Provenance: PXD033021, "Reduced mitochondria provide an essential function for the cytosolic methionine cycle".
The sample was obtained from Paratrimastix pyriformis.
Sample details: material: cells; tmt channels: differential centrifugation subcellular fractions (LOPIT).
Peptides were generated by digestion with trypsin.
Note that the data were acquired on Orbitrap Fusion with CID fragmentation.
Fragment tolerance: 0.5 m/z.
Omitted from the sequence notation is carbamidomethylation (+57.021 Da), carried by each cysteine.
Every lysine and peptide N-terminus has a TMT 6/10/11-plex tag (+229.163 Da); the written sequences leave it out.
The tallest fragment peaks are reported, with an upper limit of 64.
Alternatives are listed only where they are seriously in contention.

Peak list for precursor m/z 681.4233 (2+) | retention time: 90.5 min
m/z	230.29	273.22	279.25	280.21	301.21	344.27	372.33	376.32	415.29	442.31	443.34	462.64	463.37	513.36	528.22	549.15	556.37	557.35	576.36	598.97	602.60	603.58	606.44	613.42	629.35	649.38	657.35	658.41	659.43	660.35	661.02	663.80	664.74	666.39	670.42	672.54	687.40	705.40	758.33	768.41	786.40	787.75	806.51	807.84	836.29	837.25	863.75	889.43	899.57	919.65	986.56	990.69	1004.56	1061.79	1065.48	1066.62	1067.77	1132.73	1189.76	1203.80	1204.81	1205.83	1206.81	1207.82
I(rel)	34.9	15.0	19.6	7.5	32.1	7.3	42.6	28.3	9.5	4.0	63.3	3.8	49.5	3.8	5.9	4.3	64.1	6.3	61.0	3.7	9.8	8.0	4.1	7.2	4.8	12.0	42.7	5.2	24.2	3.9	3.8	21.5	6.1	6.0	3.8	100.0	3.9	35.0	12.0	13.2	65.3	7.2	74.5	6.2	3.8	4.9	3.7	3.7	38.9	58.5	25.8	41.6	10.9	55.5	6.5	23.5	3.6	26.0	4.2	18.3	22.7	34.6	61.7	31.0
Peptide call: AAALTELSK [confident, 99%]
Molecular formula: C55[13C]8H110N12[15N]2O18 | Cleavages seen: 8 of 8 | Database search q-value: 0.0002 | Source protein: CCR4-NOT transcription complex subunit 9 (PAPYR_9061, A0ABQ8UEQ3) | Residues: 16-24 | Precursor neutral mass: 1360.832 Da | Residues whose order the peaks leave open: none
Identified fragments: a1 273.22; b1 301.21; a2 344.27; b2 372.33; y1 376.32; a3 415.29; b3 443.34; y2 463.37; b4 556.37; b4 iso1 557.35; y3 576.36; a5 629.35; b5 657.35; b5 iso1 658.41; p-H2O++ 672.54; y4-H2O 687.40; y4 705.40; b6-H2O 768.41; b6 786.40; y5 806.51; b7 899.57; y6 919.65; b8 986.56; y7 990.69; y8 1061.79